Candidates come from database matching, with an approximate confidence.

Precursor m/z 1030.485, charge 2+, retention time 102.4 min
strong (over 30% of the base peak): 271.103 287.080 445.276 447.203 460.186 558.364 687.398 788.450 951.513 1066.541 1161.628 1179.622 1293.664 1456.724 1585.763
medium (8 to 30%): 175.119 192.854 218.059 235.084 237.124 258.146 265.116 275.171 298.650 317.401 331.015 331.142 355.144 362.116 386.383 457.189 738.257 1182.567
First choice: GSC[Carbamidomethyl]GLEYNLDYTELGLQK, 99%
Matched intensity: 76%
Cleavages seen: 12 of 17
Source protein: Store-operated calcium entry-associated regulatory factor (SARAF, Q96BY9)
Observed mass: 2058.955 Da
Residues whose order the peaks leave open: G1-G4, G15-L16, Q17-K18
Fragment annotation: y2 = 275.171, y4 = 445.276, y5 = 558.364, y6 = 687.398, y7 = 788.450, y8 = 951.513, y9 = 1066.541, y10 = 1179.622, y11 = 1293.664, y12 = 1456.724, y13 = 1585.763, b4 = 362.116, y2-NH3 = 258.146, b3-H2O = 287.080, b5-H2O = 457.189, C[Carbamidomethyl]G internal = 218.059, YT-CO internal = 237.124, YT internal = 265.116, C[Carbamidomethyl]GL internal = 331.142, C[Carbamidomethyl]GLE internal = 460.186

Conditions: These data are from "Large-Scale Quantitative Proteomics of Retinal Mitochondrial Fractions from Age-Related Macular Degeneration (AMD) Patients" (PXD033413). Sample origin: Homo sapiens. Sample conditions: material: retinal pigment epithelium, organelle-enriched fraction; clinical group: no AMD (Minnesota Grading System stage 1). Protease for the digest: trypsin. Acquisition was done on Orbitrap Fusion Lumos.